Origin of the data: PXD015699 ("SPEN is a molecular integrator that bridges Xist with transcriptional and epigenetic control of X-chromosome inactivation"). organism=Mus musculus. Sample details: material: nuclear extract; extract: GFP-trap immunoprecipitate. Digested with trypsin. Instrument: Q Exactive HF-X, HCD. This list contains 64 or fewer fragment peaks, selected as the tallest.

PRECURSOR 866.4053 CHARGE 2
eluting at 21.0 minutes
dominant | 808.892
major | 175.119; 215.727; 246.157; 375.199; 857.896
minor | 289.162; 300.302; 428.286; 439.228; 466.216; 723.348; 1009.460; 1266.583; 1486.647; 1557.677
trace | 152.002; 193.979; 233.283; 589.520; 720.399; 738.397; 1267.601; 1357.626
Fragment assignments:
y1 175.119
y2 246.157
y3 375.199
b4 466.216
b6 723.348
y13 2+ 808.892
precursor-NH3 2+ 857.896
y8 1009.460
y10 1266.583
b11 1357.626
b12 1486.647
b13 1557.677
Top candidate: DGHRKEDVYQEEAR
Certainty: 0.90
Other contenders: none in contention
Modifications: none | Mass error: -0.7 ppm | Explained intensity: 78% | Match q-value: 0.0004 | Species: Mus musculus | Neutral mass: 1730.796 Da | Stretches of unproven order: G2-R4, K5-E6, D7-E11